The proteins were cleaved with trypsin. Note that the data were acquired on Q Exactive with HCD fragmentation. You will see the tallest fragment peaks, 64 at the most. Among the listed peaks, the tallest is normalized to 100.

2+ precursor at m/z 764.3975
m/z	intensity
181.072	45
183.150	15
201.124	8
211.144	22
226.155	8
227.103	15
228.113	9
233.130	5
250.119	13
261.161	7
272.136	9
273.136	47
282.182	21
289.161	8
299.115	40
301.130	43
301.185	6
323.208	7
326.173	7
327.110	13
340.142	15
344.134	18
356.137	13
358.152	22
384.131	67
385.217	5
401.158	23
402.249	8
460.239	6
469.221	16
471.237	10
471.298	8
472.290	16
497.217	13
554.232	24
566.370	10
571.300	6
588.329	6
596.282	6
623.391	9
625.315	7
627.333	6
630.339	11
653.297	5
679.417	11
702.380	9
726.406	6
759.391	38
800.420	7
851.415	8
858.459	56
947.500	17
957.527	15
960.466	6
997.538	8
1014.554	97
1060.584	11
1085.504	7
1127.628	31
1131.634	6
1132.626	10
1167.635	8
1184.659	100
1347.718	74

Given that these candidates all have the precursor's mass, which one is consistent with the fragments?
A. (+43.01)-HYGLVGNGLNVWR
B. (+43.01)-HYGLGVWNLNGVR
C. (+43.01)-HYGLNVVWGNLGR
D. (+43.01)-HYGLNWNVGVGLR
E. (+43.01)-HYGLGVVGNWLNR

(+43.01)-HYGLGVVGNWLNR, labeled E. The number of matched b and y ions is 8 for A, 9 for B, 8 for C, 7 for D and 14 for E.

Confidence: strong, 90%
Assignments:
b1	181.072
y2-17	272.136
internal NW-28	273.136
y2	289.161
internal NW	301.130
b2	344.134
internal GNW	358.152
y3-17	385.217
b3	401.158
y3	402.249
internal GNWL	471.237
y4-17	571.300
y4	588.329
y5	702.380
y6	759.391
y7	858.459
y8	957.527
y9-17	997.538
y9	1014.554
y10	1127.628
y11-17	1167.635
y11	1184.659
y12	1347.718